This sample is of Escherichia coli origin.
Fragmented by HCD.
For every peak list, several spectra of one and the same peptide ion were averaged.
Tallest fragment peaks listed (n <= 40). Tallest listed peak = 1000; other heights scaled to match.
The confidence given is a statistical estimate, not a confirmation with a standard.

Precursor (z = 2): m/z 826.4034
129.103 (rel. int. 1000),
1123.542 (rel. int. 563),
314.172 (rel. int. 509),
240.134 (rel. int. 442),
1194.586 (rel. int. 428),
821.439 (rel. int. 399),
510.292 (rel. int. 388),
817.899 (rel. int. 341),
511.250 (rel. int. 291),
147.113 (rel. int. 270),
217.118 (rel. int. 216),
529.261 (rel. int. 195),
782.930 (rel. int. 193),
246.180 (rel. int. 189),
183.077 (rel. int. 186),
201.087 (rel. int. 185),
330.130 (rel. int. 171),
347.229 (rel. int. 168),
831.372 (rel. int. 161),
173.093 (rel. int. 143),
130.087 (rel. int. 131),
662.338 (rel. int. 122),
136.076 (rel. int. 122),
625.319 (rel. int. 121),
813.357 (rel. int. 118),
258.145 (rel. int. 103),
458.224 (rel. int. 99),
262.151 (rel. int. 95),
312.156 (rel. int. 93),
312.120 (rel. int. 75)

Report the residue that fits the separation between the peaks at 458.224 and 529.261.
The observed gap, 71.037, agrees with the residue mass of alanine (A), 71.037.

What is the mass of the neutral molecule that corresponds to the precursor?
Neutral mass = 2 × (m/z − 1.00728) = 1650.792 Da.

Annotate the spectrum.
[(147.113, "y1+ +K"), (246.180, "y2+ +V"), (347.229, "y3+ +T"), (510.292, "y4+ +Y"), (625.319, "y5+ +D"), (821.439, "y7+ +PV"), (1123.542, "y10+ +GMN"), (1194.586, "y11+ +A"), (201.087, "b2+ +EA"), (330.130, "b3+ +E"), (458.224, "b4+ +K"), (529.261, "b5+ +A"), (831.372, "b8+ +GMN"), (129.103, "y1-H2O+"), (130.087, "y1-NH3+"), (183.077, "b2-H2O+"), (312.120, "b3-H2O+"), (511.250, "b5-H2O+"), (813.357, "b8-H2O+"), (173.093, "a2+"), (240.134, "internal EK-H2O"), (258.145, "internal EK"), (312.156, "internal PVD"), (136.076, "immonium Y")]

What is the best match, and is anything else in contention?
EAEKAGMNPVDYTVK (prob. 0.99)

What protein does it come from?
Respiratory nitrate reductase 1 alpha chain (narG, P09152), residues 672 to 686.